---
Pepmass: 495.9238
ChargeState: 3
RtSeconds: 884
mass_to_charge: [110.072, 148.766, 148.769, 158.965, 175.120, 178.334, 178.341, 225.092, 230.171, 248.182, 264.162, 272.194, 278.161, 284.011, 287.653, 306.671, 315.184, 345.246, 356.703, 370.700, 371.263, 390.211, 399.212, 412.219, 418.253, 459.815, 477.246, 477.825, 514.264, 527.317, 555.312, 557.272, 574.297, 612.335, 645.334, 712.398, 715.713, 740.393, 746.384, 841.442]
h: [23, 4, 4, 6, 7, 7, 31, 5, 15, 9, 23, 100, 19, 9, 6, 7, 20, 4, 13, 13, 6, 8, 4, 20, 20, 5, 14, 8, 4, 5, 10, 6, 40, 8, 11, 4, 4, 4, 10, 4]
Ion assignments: y1 175.120; y4 390.211; y5 477.246; y6 574.297; y6^2 287.653; y7 645.334; y8 746.384; b2 418.253; b3 555.312; b3^2 278.161; b4 612.335; b4^2 306.671; b5 740.393; b5^2 370.700; b6 841.442; y6-NH3 557.272; b6-H2O^2 412.219; a3 527.317; a5 712.398; immonium H 110.072; whole tag 230.171
Candidate peptides:
1) [+229.1629]-STHGQTAPSTGGR (confident)
PTMs: a TMT 6/10/11-plex tag on the N-terminus | Chemical formula: C57[13C]4H101N20[15N]O22 | Monoisotopic mass: 1484.7535 Da | Share of listed intensity explained: 49% | Backbone bonds with an ion: 9 of 12 | Protein: Filaggrin (FLG, P20930) | Protein positions: 1453-1465 | Organism: Homo sapiens | Precursor neutral mass: 1484.750 Da | Cleavage: one end was not made by the enzyme | Order not shown by the fragments: S1-T2, T10-G12

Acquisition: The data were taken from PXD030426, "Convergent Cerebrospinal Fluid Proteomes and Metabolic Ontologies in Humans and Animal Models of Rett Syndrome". Species listed for the study: Homo sapiens and Rattus norvegicus. The peptides result from digestion with trypsin. The measurements used Orbitrap Fusion Lumos as the mass spectrometer and HCD for fragmentation.